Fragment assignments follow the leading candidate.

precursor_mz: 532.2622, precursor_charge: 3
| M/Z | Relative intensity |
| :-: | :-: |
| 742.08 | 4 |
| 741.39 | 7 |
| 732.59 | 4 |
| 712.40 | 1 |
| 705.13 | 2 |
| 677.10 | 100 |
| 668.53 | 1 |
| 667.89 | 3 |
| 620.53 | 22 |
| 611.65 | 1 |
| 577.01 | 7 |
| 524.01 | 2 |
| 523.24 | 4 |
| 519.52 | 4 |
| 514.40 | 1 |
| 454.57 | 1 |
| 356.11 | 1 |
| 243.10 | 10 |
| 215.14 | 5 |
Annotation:
b4	243.10
y10^2	577.01
a4	215.14
y12-H2O^2	667.89
Rank 1: AGGGVTAYAGLMFSHR
How sure: 85%
Modifications: none | Chemical formula: C70H107N21O20S | Matched intensity: 14% | Cleavages seen: 2 of 15 | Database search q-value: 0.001 | Order not shown by the fragments: A1-G4, V5-T6, A7-R16

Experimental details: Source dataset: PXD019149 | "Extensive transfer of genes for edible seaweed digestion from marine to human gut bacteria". Species of origin: Bacteroides thetaiotaomicron. Experimental condition: strain: 3731. Cleavage enzyme: trypsin. The mass spectrometer used was LTQ Orbitrap Classic, with CID as the fragmentation method. Fragment m/z values are accurate only to about 0.5.